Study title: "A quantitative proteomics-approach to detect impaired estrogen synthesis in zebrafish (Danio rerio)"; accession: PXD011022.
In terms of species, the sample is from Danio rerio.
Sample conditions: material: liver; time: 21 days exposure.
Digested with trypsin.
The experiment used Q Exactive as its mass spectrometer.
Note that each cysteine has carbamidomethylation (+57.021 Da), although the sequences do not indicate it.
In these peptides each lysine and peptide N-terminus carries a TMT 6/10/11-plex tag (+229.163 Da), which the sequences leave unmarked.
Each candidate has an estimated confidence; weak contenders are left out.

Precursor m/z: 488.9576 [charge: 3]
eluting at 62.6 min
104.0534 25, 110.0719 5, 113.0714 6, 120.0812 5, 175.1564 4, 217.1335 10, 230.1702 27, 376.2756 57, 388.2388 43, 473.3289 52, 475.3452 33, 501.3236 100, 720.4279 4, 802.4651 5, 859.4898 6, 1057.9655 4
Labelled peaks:
ion	m/z
y(1) +K	376.2756
y(2) +V	475.3452
y(5) +GGM	720.4279
b(2) +TG	388.2388
b(3) +L	501.3236
b(6) +PFG	802.4651
b(7) +G	859.4898
a(3)	473.3289
immonium M	104.0534
immonium F	120.0812
cleaved tag	230.1702
Assignment: TGLPFGGMVK
Conf.: almost certain, 99%
Competing matches: none in contention
Mods: only the fixed ones
Theoretical neutral mass: 1463.8576 Da
Cleavages seen: 7 of 9
Source protein: Anion exchange protein (slc4a1a, Q7ZZJ7)
Position in protein: 359-368
Order taken from the database: T1-G2, P4-F5